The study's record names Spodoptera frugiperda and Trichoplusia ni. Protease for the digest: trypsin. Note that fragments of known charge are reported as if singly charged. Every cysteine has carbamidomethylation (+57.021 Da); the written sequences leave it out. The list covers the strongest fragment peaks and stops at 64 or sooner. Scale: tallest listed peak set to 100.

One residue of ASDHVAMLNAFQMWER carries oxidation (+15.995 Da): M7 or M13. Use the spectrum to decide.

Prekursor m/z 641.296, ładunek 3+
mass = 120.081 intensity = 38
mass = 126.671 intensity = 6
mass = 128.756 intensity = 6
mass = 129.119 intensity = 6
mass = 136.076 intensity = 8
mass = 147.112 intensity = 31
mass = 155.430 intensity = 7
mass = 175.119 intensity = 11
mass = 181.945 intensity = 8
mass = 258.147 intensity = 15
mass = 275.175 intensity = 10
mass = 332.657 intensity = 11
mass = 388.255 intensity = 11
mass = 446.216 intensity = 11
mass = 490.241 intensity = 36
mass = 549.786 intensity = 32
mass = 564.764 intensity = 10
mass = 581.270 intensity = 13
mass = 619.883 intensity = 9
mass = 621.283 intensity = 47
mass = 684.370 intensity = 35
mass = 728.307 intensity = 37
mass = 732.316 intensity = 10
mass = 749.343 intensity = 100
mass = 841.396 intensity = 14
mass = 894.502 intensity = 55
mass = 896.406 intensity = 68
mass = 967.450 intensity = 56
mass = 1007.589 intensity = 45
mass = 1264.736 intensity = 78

Take y5+ at 749.343, y6+ at 896.406 and y7+ at 967.450: this evidence fits M7 and not M13. Site = M7; peptide = ASDHVAM[Oxidation]LNAFQMWER.

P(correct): 0.99
Identified fragments:
120.081 immonium F
175.119 y1+
490.241 y3+
581.270 b6+
621.283 y4+
728.307 b7+
732.316 y5-NH3+
749.343 y5+
841.396 b8+
896.406 y6+
967.450 y7+